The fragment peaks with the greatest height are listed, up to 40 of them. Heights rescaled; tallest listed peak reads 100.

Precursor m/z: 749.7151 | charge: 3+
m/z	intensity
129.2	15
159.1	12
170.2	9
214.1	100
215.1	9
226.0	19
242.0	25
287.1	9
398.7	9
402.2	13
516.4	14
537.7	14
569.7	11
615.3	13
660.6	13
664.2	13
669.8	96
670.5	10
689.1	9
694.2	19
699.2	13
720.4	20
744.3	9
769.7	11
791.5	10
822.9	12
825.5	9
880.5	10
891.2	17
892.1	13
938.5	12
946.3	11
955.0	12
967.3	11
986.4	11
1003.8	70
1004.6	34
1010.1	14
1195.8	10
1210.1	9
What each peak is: 129.2 [b1 or y1-18], 159.1 [immonium W], 214.1 [a2], 242.0 [b2], 287.1 [y3-18], 402.2 [y4], 516.4 [y5], 569.7 [y10^2+], 615.3 [y6], 669.8 [y18^3+], 769.7 [y14^2+], 791.5 [b7-18], 891.2 [y16^2+], 938.5 [y8], 955.0 [y17^2+], 1003.8 [y18^2+], 1195.8 [y11]
Candidate: [+57.0215]-ALPQGWVNEGTVWHVNPTGK - favoured

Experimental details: Species sampled: Methylorubrum extorquens PA1. Recorded for this sample: strain: PA1; material: bacterial cells. Enzyme used for proteolysis: trypsin. Acquired on Orbitrap Fusion with HCD. Expect fragment mass errors of up to 0.5 m/z.